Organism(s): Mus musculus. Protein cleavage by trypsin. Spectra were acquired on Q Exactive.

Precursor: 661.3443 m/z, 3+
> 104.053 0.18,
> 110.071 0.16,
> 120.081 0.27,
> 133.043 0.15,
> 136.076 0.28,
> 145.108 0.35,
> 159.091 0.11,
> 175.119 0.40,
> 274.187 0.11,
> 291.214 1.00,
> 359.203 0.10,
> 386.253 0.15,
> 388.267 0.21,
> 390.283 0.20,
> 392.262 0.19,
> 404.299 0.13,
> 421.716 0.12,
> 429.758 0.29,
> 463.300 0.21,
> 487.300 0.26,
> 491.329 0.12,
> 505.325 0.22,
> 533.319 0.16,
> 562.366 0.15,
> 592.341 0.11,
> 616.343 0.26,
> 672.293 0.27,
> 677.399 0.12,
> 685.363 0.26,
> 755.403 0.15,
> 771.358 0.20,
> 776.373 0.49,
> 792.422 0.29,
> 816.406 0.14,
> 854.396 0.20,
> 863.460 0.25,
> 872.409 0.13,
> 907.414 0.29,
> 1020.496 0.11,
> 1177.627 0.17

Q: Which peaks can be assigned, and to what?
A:
291.21: y_1 +K(itraq4)
390.28: y_2 +V
491.33: y_3 +T
562.37: y_4 +A
677.40: y_5 +D
792.42: y_6 +N(deam)
863.46: y_7 +A
487.30: b_4
616.34: b_5 +E
776.37: b_6 +C(cam)
907.41: b_7 +M
1020.50: b_8 +I
274.19: y_1-NH3
104.05: Imm-M
133.04: Imm-C(cam)
145.11: tag ion

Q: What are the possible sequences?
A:
1) (itraq4)-VSGVEC(cam)MIVAN(deam)DATVK(itraq4), probability 99%

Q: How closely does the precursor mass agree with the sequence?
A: Theory gives m/z 661.3441; the error is then +0.3 ppm.

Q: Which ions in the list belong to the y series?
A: y1, y2, y3, y4, y5, y6 and y7.

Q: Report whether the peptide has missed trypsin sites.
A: Missed cleavages: none.